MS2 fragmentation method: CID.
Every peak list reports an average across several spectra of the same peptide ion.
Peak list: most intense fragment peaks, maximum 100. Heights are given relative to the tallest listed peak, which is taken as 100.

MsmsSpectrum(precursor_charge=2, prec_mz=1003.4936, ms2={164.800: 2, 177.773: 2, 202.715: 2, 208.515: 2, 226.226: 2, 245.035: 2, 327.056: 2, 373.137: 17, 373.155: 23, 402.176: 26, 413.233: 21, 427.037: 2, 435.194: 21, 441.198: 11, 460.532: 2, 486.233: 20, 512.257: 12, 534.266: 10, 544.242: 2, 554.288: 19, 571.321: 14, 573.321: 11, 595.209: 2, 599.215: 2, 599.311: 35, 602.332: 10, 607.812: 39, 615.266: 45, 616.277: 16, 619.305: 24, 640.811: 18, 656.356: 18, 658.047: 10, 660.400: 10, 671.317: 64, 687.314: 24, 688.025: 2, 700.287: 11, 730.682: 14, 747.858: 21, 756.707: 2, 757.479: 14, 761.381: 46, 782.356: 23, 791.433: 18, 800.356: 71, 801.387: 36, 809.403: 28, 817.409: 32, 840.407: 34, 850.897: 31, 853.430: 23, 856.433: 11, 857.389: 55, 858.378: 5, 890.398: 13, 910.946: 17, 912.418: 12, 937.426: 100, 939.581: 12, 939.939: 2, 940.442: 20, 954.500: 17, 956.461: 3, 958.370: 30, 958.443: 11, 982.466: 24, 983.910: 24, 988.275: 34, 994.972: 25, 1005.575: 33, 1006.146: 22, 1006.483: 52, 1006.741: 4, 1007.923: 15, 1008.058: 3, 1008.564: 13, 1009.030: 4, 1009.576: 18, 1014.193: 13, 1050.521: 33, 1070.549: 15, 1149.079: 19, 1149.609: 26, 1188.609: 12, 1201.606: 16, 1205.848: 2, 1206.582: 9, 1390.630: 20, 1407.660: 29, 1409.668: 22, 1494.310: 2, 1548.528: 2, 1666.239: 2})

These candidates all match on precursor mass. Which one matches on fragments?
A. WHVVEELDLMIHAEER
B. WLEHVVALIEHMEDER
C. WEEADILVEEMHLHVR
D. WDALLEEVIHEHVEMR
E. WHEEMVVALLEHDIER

D, namely WDALLEEVIHEHVEMR. b and y ions matched to peaks: 0 for A, 1 for B, 4 for C, 16 for D and 1 for E.

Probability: 0.99
What each peak is: 373.155 b3+, 413.233 int DALL, 435.194 y3+, 486.233 b4+, 534.266 y4+, 571.321 a5+, 599.311 b5+, 671.317 y5+, 782.356 y6-H2O+, 800.356 y6+, 817.409 y13++, 850.897 b14++, 857.389 b7+, 937.426 y7+, 956.461 b8+, 994.972 parent-NH3++, 1050.521 y8+, 1149.609 y9+, 1188.609 b10-H2O+, 1206.582 b10+, 1390.630 y11-NH3+, 1407.660 y11+